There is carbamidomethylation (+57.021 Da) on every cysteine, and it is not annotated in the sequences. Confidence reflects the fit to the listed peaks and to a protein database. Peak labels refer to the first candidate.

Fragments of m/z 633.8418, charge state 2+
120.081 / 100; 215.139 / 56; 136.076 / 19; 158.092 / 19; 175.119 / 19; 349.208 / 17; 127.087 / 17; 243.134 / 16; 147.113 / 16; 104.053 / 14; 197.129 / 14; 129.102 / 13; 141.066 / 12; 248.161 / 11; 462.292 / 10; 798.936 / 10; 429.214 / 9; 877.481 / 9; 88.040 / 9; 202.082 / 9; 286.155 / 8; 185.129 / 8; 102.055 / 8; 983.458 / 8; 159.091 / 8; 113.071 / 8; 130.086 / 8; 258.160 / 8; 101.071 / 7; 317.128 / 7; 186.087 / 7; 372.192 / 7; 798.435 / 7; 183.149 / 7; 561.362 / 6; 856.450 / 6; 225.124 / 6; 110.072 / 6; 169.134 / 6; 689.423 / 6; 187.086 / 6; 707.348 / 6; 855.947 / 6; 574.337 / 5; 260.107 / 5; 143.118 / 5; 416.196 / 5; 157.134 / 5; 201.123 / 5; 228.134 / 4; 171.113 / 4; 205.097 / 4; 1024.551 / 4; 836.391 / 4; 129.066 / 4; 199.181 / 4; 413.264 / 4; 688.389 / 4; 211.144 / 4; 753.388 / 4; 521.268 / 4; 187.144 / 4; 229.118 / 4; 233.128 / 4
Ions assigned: 101.071 = immonium Q | 102.055 = a1 | 104.053 = immonium M | 120.081 = immonium F | 129.102 = y1-H2O | 130.086 = y1-NH3 | 147.113 = y1 | 205.097 = FG internal | 215.139 = a2 | 225.124 = b2-H2O | 228.134 = QV internal | 243.134 = b2 | 248.161 = y2 | 260.107 = MQ internal | 317.128 = GMQ internal | 349.208 = y3 | 372.192 = b3-H2O | 416.196 = GMQV internal | 429.214 = b4-H2O | 462.292 = y4 | 561.362 = y5 | 689.423 = y6 | 877.481 = y8 | 1024.551 = y9
Leading candidate: ELFGMQVITTK
Est. probability: 99%
Modified residues: none
Monoisotopic mass: 1265.6690 Da
Mass error: +0.1 ppm
Matched intensity: 54%
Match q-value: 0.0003
Protein match: Ribosome maturation factor RimM (rimM, A0A191W1J4)
Taxon: Vibrio anguillarum

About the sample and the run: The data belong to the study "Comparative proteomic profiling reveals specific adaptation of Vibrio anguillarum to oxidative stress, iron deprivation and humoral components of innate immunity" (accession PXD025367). Sample origin: Vibrio anguillarum. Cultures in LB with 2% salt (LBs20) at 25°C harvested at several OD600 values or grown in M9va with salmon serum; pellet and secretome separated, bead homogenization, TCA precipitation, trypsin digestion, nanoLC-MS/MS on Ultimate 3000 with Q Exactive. The protease here was trypsin. Fragmentation was carried out by HCD, with Q Exactive as the instrument.